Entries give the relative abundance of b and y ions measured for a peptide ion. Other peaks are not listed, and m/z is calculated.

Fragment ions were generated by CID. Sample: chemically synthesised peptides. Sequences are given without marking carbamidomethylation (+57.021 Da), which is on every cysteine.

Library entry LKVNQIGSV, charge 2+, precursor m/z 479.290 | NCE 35
205.118 23 (y2)
228.152 4 (b4^2+)
242.186 40 (b2)
262.140 28 (y3)
341.255 13 (b3)
375.224 51 (y4)
377.235 6 (b7^2+)
420.751 53 (b8^2+)
422.748 100 (y8^2+)
455.298 28 (b4)
503.282 13 (y5)
583.356 57 (b5)
617.325 17 (y6)
696.440 94 (b6)
716.394 62 (y7)
753.462 28 (b7)
840.494 40 (b8)
844.489 6 (y8)

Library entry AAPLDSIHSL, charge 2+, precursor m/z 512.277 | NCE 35
353.218 2 (b4)
356.193 2 (y3)
441.240 100 (y8^2+)
446.730 6 (b9^2+)
468.245 3 (b5)
469.277 2 (y4)
556.309 2 (y5)
671.336 2 (y6)
881.473 4 (y8)

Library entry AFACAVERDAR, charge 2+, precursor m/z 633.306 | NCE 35
246.156 42 (y2)
361.183 2 (y3)
517.284 4 (y4)
524.254 1 (y9^2+)
749.329 1 (b7)
905.430 1 (b8)
1020.457 100 (b9)
1091.494 3 (b10)